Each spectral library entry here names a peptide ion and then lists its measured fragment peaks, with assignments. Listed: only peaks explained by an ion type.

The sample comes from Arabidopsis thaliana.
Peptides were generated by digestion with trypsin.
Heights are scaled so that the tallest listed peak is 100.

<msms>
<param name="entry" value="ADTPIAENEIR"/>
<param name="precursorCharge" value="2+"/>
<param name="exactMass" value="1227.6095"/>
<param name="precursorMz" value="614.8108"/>
<mzs>158.092 159.075 171.111 175.118 181.096 183.148 187.071 199.108 211.143 217.081 244.092 270.105 282.180 288.117 288.202 411.224 417.244 471.254 480.245 512.771 521.777 531.286 660.328 731.365 844.448 941.501 1042.550</mzs>
<intensities>1 4 2 9 4 24 9 1 9 2 1 1 4 5 12 1 1 28 1 10 6 11 23 100 38 69 2</intensities>
<ion>"y(1)-NH3" "a(2)" "int TP-CO" "y(1)" "int TP-H2O" "int PI-CO" "b(2)" "int TP" "int PI" "int DT" "int EN" "b(3)-H2O" "int PIA" "b(3)" "y(2)" "int PIAE" "y(3)" "y(8)(2+)" "b(5)-H2O" "y(9)-H2O(2+)" "y(9)(2+)" "y(4)" "y(5)" "y(6)" "y(7)" "y(8)" "y(9)"</ion>
</msms>
Conf.: 99%

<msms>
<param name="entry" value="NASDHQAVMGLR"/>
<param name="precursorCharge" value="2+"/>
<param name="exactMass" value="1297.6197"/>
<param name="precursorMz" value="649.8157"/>
<mzs>158.092 169.060 175.118 186.086 225.098 253.091 256.092 266.124 271.176 288.201 322.112 328.196 340.123 345.223 381.152 388.144 411.158 456.245 459.237 468.183 476.262 497.209 508.177 513.759 525.202 548.767 557.274 575.331 592.791 636.231 640.809 641.302 646.367 653.262 707.267 724.297 757.398 774.425 806.346 823.367 911.482 1026.510 1095.521 1113.537</mzs>
<intensities>33 3 22 23 7 8 2 8 3 3 7 3 8 19 2 2 3 39 7 3 37 13 4 7 15 11 45 25 24 3 19 77 99 14 4 14 17 100 3 9 52 37 5 44</intensities>
<ion>"a(2)" "b(2)-NH3" "y(1)" "b(2)" "int DH-CO" "int DH" "b(3)-NH3" "int HQ" "y(2)-NH3" "y(2)" "int SDH-H2O" "y(3)-NH3" "int SDH" "y(3)" "int DHQ" "b(4)" "int ASDH" "y(8)(2+)" "y(4)-NH3" "int SDHQ" "y(4)" "b(10)-H2O(2+)" "b(5)-NH3" "y(9)(2+)" "b(5)" "y(10)-NH3(2+)" "y(10)(2+)" "y(5)" "y(11)(2+)" "b(6)-NH3" "p-H2O(2+)" "p-NH3(2+)" "y(6)" "b(6)" "b(7)-NH3" "b(7)" "y(7)-NH3" "y(7)" "b(8)-NH3" "b(8)" "y(8)" "y(9)" "y(10)-H2O" "y(10)"</ion>
</msms>
Conf.: 99%

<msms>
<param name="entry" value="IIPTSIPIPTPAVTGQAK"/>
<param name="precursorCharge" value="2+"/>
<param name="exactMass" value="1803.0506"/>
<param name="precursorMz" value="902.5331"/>
<mzs>171.112 181.097 183.149 199.107 199.180 211.143 227.174 268.128 286.139 399.224 484.311 494.296 496.274 504.275 512.307 590.339 603.345 607.379 609.361 625.394 771.432 789.442 951.507 969.532 1082.624 1161.651 1179.668 1292.742 1379.775 1577.890</mzs>
<intensities>2 2 2 6 3 2 2 15 9 11 2 7 2 4 8 1 2 7 2 3 12 6 1 36 3 3 100 4 2 5</intensities>
<ion>"int AV" "int PT-H2O" "int IP-CO" "int PT" "a(2)" "int IP" "b(2)" "int PTS-H2O" "int PTS" "int IPTS" "a(5)" "b(5)-H2O" "int PTSIP" "y(5)" "b(5)" "y(12)(2+)" "y(6)" "b(6)-H2O" "int PTSIPI" "b(6)" "y(8)" "y(16)(2+)" "y(10)-H2O" "y(10)" "y(11)" "y(12)-H2O" "y(12)" "y(13)" "y(14)" "y(16)"</ion>
</msms>
Conf.: 99%